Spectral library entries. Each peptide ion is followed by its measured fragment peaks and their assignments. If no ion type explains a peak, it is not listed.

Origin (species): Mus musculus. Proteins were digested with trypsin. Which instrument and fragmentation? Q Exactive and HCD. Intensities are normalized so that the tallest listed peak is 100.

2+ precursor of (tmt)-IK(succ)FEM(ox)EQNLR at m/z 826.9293
101.071 [3] "imm. Q"
102.055 [4] "imm. E"
120.081 [17] "imm. F"
157.108 [2] "y1-H2O"
158.093 [13] "y1-NH3"
175.119 [47] "y1"
230.170 [99] "intact tag"
271.177 [2] "y2-NH3"
288.203 [11] "y2"
343.255 [3] "b1"
385.219 [3] "y3-NH3"
402.247 [4] "y3"
512.295 [3] "y4-H2O"
530.305 [23] "y4"
543.372 [9] "a2"
571.366 [34] "b2"
659.347 [5] "y5"
690.439 [10] "a3"
718.433 [21] "b3"
742.383 [17] "y6-CH4SO"
794.931 [100] "precursor-CH4SO++"
819.485 [5] "a4"
847.475 [23] "b4"
871.430 [3] "y7-CH4SO"
930.509 [9] "b5-CH4SO"
1018.497 [11] "y8-CH4SO"
1059.553 [10] "b6-CH4SO"
1301.661 [4] "b8-CH4SO"
Estimated probability: 90%

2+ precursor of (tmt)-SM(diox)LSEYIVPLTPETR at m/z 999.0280
112.088 [8] "imm. R-NH3"
136.076 [27] "imm. Y"
158.093 [15] "y1-NH3"
175.119 [43] "y1"
183.150 [16] "int PL-CO"
197.129 [3] "int VP"
199.108 [14] "int TP"
201.124 [3] "int LS"
211.145 [18] "int PL"
227.103 [16] "int PE"
230.170 [100] "intact tag"
259.140 [15] "y2-NH3"
276.167 [87] "y2"
289.208 [9] "a1"
310.140 [4] "int TPE-H2O"
312.192 [5] "int PLT"
317.202 [30] "b1"
328.151 [8] "int TPE"
452.238 [4] "a2"
480.234 [50] "b2"
485.236 [21] "y4-NH3"
502.263 [23] "y4"
565.323 [30] "a3"
593.318 [22] "b3"
603.309 [8] "y5"
652.355 [4] "a4"
662.339 [3] "b4-H2O"
680.350 [17] "b4"
781.397 [16] "a5"
791.379 [7] "b5-H2O"
796.416 [5] "y7-NH3"
809.392 [65] "b5"
813.448 [62] "y7"
912.516 [21] "y8"
944.465 [14] "a6"
972.455 [86] "b6"
990.019 [4] "precursor-H2O++"
990.523 [10] "precursor-NH3++"
1025.599 [10] "y9"
1057.548 [4] "a7"
1085.540 [47] "b7"
1184.609 [23] "b8"
1188.662 [8] "y10"
1317.696 [4] "y11"
Estimated probability: 90%

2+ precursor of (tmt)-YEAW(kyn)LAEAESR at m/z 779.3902
102.055 [5] "imm. E"
112.087 [8] "imm. R-NH3"
136.076 [16] "imm. Y"
157.109 [2] "y1-H2O"
158.092 [15] "y1-NH3"
175.119 [24] "y1"
230.170 [100] "intact tag"
244.140 [4] "y2-H2O"
245.125 [12] "y2-NH3"
262.151 [59] "y2"
272.124 [3] "int AEA"
365.239 [17] "a1"
393.234 [19] "b1"
445.205 [3] "y4-NH3"
462.231 [20] "y4"
494.281 [12] "a2"
522.276 [30] "b2"
565.316 [3] "a3"
591.274 [2] "y5"
593.313 [12] "b3"
662.309 [4] "y6"
775.400 [4] "y7"
783.387 [28] "b4"
896.472 [15] "b5"
948.442 [9] "y8-NH3"
965.468 [3] "y8"
967.511 [10] "b6"
1036.507 [11] "y9"
1096.552 [7] "b7"
1165.548 [5] "y10"
1167.582 [3] "b8"
Estimated probability: 90%